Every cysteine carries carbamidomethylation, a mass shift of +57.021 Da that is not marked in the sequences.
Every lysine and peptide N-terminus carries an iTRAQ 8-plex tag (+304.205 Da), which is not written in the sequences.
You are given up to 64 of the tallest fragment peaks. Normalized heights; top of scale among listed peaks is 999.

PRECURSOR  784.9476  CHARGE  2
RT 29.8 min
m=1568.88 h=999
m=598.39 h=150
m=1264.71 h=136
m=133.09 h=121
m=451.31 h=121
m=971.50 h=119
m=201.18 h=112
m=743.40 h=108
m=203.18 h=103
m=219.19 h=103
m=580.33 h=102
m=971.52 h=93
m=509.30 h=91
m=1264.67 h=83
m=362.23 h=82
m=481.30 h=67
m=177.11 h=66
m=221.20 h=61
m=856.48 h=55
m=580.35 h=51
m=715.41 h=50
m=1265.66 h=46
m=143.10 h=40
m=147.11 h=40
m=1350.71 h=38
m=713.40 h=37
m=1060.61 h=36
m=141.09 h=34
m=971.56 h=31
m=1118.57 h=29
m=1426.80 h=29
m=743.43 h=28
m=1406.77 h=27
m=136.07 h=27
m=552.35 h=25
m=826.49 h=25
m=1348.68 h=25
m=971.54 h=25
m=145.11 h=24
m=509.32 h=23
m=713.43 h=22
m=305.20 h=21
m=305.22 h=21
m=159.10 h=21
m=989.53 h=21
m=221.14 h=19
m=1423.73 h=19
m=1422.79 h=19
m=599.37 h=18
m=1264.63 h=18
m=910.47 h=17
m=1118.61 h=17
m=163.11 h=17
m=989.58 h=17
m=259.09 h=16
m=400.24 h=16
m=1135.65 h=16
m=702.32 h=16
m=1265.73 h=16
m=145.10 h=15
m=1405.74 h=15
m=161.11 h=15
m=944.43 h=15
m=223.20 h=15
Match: GFAYIDFK (99%)
Mass error: -3.4 ppm
Matched intensity: 55%
Bonds covered: 7 of 7
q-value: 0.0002
Source protein: RRM domain-containing protein (Ahy_A04g020915, A0A445DJ34)
Position in protein: 281-288
Measured neutral mass: 1567.881 Da
Order not fixed by the main ion series: none
Peaks accounted for:
ion	m/z
immonium Y	136.07
b(1)	362.23
y(1)	451.31
a(2)	481.30
b(2)	509.30
a(3)	552.35
b(3)	580.33
y(2)	598.39
y(3)	713.43
a(4)	715.41
b(4)	743.40
y(4)	826.49
b(5)	856.48
b(6)	971.52
y(5)-H2O	971.56
y(5)	989.58
y(6)	1060.61
b(7)	1118.57
precursor	1568.88

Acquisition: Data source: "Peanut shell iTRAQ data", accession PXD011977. Sampled organism(s): Arachis hypogaea. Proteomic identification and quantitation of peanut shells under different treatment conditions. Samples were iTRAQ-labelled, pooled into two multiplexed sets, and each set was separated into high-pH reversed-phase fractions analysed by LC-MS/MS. Sample details: run type: fraction series; material: shell; extract: high-pH reversed-phase peptide fraction; itraq channels: mixed treatment conditions. Digestion protease: trypsin. These spectra were measured on TripleTOF 5600.